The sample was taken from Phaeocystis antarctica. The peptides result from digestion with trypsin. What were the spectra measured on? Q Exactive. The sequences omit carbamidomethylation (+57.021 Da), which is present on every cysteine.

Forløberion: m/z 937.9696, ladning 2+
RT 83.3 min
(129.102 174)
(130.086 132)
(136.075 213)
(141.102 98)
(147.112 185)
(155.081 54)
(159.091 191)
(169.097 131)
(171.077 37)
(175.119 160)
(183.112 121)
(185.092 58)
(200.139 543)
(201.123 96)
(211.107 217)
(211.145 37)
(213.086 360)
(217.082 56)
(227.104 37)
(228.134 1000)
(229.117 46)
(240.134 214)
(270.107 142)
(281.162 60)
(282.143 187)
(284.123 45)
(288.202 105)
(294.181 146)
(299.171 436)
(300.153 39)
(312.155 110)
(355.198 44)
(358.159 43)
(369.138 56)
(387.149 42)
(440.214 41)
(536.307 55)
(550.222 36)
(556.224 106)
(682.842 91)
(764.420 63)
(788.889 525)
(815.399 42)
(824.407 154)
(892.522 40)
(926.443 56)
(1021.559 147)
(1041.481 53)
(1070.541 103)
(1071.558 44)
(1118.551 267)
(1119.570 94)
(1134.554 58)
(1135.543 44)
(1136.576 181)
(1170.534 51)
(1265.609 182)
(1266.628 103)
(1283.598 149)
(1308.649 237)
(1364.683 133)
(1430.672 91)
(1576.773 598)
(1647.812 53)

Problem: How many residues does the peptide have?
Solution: 16 residues.

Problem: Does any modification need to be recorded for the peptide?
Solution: No, none.

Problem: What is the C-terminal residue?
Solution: K, that is, lysine.

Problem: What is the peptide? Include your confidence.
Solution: NLAPDVEDEKLDELFK, near certain, 99%

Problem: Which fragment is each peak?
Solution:
- y1, 147.112
- y2, 294.181
- y4, 536.307
- y6, 764.420
- y7, 892.522
- y8, 1021.559
- y9, 1136.576
- y10, 1265.609
- y11, 1364.683
- y11 2+, 682.842
- y13, 1576.773
- y13 2+, 788.889
- y14, 1647.812
- y14 2+, 824.407
- b2, 228.134
- b3, 299.171
- y1-H2O, 129.102
- y1-NH3, 130.086
- y9-NH3, 1119.570
- y14-H2O 2+, 815.399
- b2-NH3, 211.107
- b3-H2O, 281.162
- b3-NH3, 282.143
- a2, 200.139
- AP-CO internal, 141.102
- AP internal, 169.097
- PD-CO internal, 185.092
- VE-CO internal, 201.123
- PD internal, 213.086
- VE internal, 229.117
- APD internal, 284.123
- PDV internal, 312.155
- LDE internal, 358.159
- PDVED internal, 556.224

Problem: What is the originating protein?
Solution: Polyadenylate-binding protein (PANT1444_LOCUS11531, A0A7S0ETD6), residues 141 to 156.